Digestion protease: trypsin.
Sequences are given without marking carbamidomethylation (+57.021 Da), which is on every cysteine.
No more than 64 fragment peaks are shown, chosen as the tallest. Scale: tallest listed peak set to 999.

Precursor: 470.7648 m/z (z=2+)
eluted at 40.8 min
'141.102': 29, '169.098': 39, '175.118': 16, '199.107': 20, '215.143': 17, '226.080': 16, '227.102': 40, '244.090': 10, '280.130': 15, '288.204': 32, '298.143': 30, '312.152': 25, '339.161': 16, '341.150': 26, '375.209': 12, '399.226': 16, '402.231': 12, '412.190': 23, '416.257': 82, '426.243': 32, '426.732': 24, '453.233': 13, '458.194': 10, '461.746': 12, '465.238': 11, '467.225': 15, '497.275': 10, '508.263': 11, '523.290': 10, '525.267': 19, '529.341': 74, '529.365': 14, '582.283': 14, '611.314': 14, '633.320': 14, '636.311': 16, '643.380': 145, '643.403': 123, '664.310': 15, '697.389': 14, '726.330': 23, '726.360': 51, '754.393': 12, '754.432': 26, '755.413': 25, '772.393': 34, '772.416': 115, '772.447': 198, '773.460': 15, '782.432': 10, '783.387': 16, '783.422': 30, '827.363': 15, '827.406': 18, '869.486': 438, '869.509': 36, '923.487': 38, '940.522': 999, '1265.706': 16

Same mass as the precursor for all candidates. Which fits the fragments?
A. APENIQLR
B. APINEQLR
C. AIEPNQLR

A
Totals of matched b and y ions: 11 for A, 7 for B and 5 for C.

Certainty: confident
Peak identities:
  141.102 a2
  169.098 b2
  175.118 y1
  280.130 b3-H2O
  288.204 y2
  298.143 b3
  412.190 b4
  416.257 y3
  426.243 y7-H2O++
  426.732 y7-NH3++
  497.275 a5
  525.267 b5
  529.341 y4
  636.311 b6-NH3
  643.380 y5
  754.432 y6-H2O
  755.413 y6-NH3
  772.416 y6
  869.486 y7
  940.522 p